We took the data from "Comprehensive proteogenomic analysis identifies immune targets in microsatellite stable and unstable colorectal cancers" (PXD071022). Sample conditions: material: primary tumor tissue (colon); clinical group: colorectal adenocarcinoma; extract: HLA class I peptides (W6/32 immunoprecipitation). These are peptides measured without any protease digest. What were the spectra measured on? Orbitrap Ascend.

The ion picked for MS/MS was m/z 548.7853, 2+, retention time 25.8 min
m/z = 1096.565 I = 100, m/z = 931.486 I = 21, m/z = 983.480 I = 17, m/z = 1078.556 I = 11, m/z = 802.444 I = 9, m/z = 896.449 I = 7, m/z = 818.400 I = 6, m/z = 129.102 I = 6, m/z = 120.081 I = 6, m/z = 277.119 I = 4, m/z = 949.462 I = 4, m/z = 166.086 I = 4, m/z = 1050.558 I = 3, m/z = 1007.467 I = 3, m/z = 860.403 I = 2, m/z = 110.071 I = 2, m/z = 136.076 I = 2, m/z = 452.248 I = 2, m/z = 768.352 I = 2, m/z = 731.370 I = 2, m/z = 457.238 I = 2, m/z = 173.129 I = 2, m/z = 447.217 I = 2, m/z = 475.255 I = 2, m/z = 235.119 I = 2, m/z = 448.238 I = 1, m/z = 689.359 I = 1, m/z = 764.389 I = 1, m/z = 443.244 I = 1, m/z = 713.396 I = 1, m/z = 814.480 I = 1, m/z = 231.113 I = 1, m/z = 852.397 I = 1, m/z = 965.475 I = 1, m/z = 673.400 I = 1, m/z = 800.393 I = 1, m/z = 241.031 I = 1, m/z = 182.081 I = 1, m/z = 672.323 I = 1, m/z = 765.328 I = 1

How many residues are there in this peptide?
9 residues.

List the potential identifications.
ISKRSTEEF
Match confidence: 99%
Could also be: none

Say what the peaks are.
1096.565 is parent, 931.486 is b8, 983.480 is y8, 802.444 is b7, 896.449 is y7, 120.081 is immonium F, 277.119 is y2-H2O, 166.086 is y1, 768.352 is y6, 457.238 is b8-H2O++, 173.129 is a2, 965.475 is y8-H2O, 673.400 is b6